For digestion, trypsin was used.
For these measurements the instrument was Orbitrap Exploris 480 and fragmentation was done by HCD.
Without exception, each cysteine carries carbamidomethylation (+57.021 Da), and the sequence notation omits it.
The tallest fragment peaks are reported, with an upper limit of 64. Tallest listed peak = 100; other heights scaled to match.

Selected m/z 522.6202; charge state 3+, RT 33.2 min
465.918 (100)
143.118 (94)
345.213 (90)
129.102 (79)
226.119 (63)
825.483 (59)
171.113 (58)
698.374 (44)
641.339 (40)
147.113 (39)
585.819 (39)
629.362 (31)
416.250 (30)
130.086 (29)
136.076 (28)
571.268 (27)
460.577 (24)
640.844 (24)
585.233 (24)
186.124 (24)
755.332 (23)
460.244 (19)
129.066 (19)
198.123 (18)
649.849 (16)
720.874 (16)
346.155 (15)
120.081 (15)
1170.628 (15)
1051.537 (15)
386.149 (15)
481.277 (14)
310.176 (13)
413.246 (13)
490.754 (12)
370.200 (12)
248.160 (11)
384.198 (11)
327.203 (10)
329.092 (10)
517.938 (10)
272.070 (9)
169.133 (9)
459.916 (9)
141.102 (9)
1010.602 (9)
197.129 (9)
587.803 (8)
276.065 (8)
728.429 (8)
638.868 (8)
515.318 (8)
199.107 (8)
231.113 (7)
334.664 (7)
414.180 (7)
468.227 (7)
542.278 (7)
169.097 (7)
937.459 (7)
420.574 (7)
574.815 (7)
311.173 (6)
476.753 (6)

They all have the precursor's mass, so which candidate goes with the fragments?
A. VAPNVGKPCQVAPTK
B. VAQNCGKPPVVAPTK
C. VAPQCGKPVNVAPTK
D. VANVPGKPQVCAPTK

Final answer: C, VAPQCGKPVNVAPTK. The matched b and y ions number 10 for A, 8 for B, 16 for C and 7 for D.

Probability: 99%
Fragment annotation:
| m/z | ion |
|---|---|
| 129.102 | y1-H2O |
| 130.086 | y1-NH3 |
| 141.102 | internal AP-CO |
| 143.118 | a2 |
| 147.113 | y1 |
| 169.097 | internal AP |
| 169.133 | internal PV-CO |
| 171.113 | b2 |
| 186.124 | internal GK |
| 197.129 | internal PV |
| 198.123 | internal PQ-CO |
| 199.107 | internal PT |
| 226.119 | internal PQ |
| 248.160 | y2 |
| 311.173 | internal PVN |
| 327.203 | y3-H2O |
| 345.213 | y3 |
| 346.155 | internal CGK |
| 386.149 | internal PQC |
| 413.246 | y8 2+ |
| 416.250 | y4 |
| 460.244 | b9-H2O 2+ |
| 465.918 | y13 3+ |
| 481.277 | internal PVNVA |
| 515.318 | y5 |
| 571.268 | internal PQCGK |
| 585.819 | y11 2+ |
| 629.362 | y6 |
| 640.844 | y12-H2O 2+ |
| 641.339 | y12-NH3 2+ |
| 649.849 | y12 2+ |
| 698.374 | y13 2+ |
| 728.429 | y7 |
| 825.483 | y8 |
| 1010.602 | y10 |
| 1051.537 | b10 |
| 1170.628 | y11 |